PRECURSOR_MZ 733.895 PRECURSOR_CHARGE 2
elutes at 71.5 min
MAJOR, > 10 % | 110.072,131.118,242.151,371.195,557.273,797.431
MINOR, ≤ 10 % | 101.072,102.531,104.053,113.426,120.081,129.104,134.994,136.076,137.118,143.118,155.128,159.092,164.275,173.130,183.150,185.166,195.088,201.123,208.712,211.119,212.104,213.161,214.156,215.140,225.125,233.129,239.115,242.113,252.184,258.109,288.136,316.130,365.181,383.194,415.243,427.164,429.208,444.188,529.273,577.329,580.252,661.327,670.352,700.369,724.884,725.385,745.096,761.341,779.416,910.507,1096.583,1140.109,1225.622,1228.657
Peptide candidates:
- IQEWIPPSTPYK(+8) (confidence 0.99)
Modified residues: a heavy SILAC label on K12
Elemental formula: C64[13C]6H103N13[15N]2O19
Calculated monoisotopic mass: 1465.7697 Da
Intensity explained: 66%
Bond coverage: 7 of 11
Protein's organism: Homo sapiens
Precursor neutral mass: 1465.775 Da
Explained peaks:
y1 +K(+8): 155.128
y3 +PY: 415.243
y6 +PST: 700.369
y7 +P: 797.431
y8 +I: 910.507
y9 +W: 1096.583
y10 +E: 1225.622
b2 +IQ: 242.151
b3 +E: 371.195
b4 +W: 557.273
b5 +I: 670.352
y1-H2O: 137.118
y7-H2O: 779.416
b2-NH3: 225.125
a2: 214.156
a4: 529.273
prec-H2O 2+: 724.884
prec-NH3 2+: 725.385
int QE: 258.109
int EW-CO: 288.136
int EW: 316.130
int PPST: 383.194
int QEW: 444.188
Q immonium: 101.072
Y immonium: 136.076
W immonium: 159.092

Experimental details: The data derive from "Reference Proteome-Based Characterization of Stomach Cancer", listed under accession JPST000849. The biological material was derived from Homo sapiens. Quantitative proteomic characterization of stomach (gastric) cancer cell lines using a SILAC-labelled reference proteome as an internal standard. Several gastric cancer cell lines (SNU-1, SNU-5, SNU-16, MKN-45, MKN-74) were analysed with replicates and peptide fractionation. The sample: strain: SNU-16; material: cells; health: stomach cancer; fraction: fraction 6. The digestion used trypsin. These are HCD spectra acquired on Q Exactive.